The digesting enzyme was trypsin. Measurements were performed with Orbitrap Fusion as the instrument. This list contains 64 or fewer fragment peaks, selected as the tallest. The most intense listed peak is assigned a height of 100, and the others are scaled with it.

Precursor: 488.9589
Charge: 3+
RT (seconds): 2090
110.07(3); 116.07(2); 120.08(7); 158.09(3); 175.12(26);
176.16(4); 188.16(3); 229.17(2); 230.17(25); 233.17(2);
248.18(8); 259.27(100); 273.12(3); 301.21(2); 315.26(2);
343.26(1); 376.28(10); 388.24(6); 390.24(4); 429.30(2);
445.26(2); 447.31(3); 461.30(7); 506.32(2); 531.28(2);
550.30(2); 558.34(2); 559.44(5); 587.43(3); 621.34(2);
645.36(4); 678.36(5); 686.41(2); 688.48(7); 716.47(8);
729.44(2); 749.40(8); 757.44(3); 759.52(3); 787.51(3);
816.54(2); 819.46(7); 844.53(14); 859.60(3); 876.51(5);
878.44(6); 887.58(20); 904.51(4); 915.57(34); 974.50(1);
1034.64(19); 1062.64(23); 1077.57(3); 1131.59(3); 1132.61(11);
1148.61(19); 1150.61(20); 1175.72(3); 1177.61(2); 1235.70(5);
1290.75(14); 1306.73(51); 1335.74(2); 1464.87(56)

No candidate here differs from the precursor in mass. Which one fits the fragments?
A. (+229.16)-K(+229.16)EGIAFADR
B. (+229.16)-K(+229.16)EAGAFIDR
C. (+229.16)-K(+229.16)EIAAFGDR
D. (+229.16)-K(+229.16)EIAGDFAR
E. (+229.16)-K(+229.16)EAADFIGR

B fits best.

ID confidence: very high
Fragment annotation: y1 +R (175.12), y4 +FID (550.30), y5 +A (621.34), y6 +G (678.36), y7 +A (749.40), y8 +E (878.44), b1 +(+229.16)-K(+229.16) (587.43), b2 +E (716.47), b3 +A (787.51), b4 +G (844.53), b5 +A (915.57), b6 +F (1062.64), b7 +I (1175.72), b8 +D (1290.75), y1-NH3 (158.09), y2-NH3 (273.12), a1 (559.44), a2 (688.48), a3 (759.52), a4 (816.54), a5 (887.58), a6 (1034.64), prec (1464.87), imm(F) (120.08), tag ion (230.17)